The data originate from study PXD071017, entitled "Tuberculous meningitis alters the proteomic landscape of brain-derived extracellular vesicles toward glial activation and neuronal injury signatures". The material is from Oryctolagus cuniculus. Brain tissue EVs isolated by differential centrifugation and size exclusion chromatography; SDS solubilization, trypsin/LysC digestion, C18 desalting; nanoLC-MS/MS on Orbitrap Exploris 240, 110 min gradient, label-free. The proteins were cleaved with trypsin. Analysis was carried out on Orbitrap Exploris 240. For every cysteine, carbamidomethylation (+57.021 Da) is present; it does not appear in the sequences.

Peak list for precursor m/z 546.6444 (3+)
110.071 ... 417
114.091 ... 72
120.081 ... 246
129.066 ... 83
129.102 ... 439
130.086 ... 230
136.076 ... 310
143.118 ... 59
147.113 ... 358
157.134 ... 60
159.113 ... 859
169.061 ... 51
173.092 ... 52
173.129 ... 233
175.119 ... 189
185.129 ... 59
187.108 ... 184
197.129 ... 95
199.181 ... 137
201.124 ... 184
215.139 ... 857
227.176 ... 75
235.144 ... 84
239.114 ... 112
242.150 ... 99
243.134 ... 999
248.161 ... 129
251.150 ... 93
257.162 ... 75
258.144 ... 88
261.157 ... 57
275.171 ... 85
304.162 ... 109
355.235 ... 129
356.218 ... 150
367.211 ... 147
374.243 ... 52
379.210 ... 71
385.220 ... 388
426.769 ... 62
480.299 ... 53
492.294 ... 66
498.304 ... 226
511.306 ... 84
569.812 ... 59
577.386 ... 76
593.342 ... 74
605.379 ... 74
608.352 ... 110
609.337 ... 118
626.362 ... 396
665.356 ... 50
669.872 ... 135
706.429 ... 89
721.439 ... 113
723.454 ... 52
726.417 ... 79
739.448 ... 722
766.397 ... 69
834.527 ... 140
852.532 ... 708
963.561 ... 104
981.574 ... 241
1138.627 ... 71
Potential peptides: {"SVISLDGDKLVHVQK": 0.99}
Mods: none | Precursor error: -2.1 ppm | Intensity explained: 33% | Bond coverage: 9 of 14 | Species: Oryctolagus cuniculus | Neutral mass: 1636.911 Da
Peak labels: 110.071 [H immonium], 129.102 [y1-H2O], 130.086 [y1-NH3], 147.113 [y1], 159.113 [a2], 187.108 [b2], 257.162 [y2-H2O], 258.144 [y2-NH3], 275.171 [y2], 374.243 [y3], 511.306 [y4], 569.812 [y10^2], 593.342 [y5-NH3], 626.362 [y11^2], 669.872 [y12^2], 706.429 [y6-NH3], 723.454 [y6], 726.417 [y13^2], 834.527 [y7-NH3], 1138.627 [y10]